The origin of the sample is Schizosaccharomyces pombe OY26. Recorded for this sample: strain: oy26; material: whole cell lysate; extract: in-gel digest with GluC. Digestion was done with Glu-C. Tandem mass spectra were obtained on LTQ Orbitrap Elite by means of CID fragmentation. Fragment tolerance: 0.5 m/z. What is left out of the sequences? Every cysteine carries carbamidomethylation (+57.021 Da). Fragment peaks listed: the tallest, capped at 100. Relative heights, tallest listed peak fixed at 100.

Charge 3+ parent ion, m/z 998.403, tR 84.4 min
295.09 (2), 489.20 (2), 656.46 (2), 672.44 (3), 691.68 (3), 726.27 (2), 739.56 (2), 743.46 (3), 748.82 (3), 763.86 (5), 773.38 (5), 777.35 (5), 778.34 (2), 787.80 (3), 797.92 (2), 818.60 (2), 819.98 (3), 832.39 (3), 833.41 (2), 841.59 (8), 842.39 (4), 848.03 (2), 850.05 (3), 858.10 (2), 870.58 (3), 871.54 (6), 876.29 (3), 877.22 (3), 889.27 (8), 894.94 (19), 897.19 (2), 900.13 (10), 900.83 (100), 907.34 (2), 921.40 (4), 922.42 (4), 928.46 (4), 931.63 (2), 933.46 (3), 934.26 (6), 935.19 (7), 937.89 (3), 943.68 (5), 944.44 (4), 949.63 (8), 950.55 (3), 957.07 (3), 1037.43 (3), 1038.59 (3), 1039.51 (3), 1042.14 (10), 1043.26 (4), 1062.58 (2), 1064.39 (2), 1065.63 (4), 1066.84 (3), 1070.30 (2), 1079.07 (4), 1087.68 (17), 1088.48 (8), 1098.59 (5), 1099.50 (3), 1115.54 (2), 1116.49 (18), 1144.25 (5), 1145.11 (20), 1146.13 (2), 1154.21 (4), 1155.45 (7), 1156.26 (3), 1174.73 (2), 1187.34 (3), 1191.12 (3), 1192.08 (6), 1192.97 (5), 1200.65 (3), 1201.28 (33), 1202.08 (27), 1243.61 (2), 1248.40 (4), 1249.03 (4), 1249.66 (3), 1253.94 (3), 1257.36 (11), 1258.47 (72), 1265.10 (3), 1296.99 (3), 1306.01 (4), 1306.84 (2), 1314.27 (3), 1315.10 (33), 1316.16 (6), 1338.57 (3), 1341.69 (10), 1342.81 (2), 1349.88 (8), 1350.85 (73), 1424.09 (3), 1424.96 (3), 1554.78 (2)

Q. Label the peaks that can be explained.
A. 295.09 = y2 +FE, 1037.43 = y10, 1039.51 = b9, 777.35 = b14(2+), 921.40 = b16(2+) +QC, 1087.68 = b19(2+) +DGC, 1201.28 = b22(2+) +GGL, 1257.36 = b23(2+) +L, 900.83 = b25(3+) +NA, 949.63 = b26(3+) +F, 1038.59 = y10 isotope

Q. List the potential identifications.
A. GTCPKCGYDDARGDQCDGCGGLLNAFE (confidence 99%)

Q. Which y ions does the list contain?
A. y2 and y10.

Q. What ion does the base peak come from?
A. m/z 900.83 corresponds to b25(3+), i.e. the first 25 residues (GTCPKCGYDDARGDQCDGCGGLLNA), charge 3+.